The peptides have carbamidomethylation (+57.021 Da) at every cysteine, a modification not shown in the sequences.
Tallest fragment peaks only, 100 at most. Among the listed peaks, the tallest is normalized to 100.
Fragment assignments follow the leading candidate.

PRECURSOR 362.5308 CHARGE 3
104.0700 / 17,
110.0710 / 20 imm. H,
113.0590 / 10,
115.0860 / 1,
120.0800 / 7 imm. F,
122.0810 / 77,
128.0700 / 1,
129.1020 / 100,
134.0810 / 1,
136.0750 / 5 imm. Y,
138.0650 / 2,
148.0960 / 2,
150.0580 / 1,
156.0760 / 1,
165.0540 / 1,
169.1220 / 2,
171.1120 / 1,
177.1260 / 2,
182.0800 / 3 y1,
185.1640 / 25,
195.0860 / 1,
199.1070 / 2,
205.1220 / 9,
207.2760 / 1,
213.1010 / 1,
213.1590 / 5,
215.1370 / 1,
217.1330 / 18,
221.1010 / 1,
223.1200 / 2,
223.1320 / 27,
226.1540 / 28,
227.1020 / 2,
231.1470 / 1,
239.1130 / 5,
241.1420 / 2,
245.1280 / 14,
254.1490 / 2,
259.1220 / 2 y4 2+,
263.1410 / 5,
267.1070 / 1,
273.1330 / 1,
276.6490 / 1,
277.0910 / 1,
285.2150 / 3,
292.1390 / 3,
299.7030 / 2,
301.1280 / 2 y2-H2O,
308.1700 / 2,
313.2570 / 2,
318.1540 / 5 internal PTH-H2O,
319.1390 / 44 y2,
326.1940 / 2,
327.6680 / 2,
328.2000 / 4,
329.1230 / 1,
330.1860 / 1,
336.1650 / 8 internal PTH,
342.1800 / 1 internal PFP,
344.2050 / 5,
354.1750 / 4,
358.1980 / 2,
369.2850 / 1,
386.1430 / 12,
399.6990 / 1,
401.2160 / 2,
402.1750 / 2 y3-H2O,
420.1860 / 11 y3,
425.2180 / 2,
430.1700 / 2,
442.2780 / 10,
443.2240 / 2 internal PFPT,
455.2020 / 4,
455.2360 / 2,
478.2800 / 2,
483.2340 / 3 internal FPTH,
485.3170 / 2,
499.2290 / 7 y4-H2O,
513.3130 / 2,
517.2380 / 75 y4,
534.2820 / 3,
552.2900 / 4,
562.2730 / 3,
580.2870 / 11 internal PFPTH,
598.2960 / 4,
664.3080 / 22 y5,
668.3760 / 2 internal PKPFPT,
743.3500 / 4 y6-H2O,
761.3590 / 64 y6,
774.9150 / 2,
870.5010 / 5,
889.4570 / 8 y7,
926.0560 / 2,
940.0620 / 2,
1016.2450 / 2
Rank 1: VPKPFPTHY, probability 99%
Modifications: none
Molecular formula: C54H76N12O12
Monoisotopic mass: 1084.5706 Da
Cleavages seen: 7 of 8
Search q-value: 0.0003
From protein: Poly(ADP-ribose) glycohydrolase (PARG, Q86W56)
Precursor neutral mass: 1084.571 Da
Order taken from the database: V1-P2

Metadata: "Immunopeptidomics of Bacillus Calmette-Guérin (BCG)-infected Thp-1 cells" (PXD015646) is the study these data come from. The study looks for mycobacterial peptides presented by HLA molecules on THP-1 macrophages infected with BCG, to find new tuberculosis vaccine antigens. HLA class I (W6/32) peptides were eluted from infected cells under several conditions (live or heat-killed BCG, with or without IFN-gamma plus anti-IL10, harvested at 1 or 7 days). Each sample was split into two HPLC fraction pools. PMA-differentiated THP-1 cells infected with BCG-GFP; lysis, immunoprecipitation with W6/32 (HLA class I), acid elution, RP-HPLC cleanup into two pooled fractions (odd/even); nanoLC-MS/MS on Orbitrap Fusion Lumos, HCD, searched with no enzyme specificity. Digestion: none; peptides measured without protease treatment. Instrument for these spectra: Orbitrap Fusion Lumos.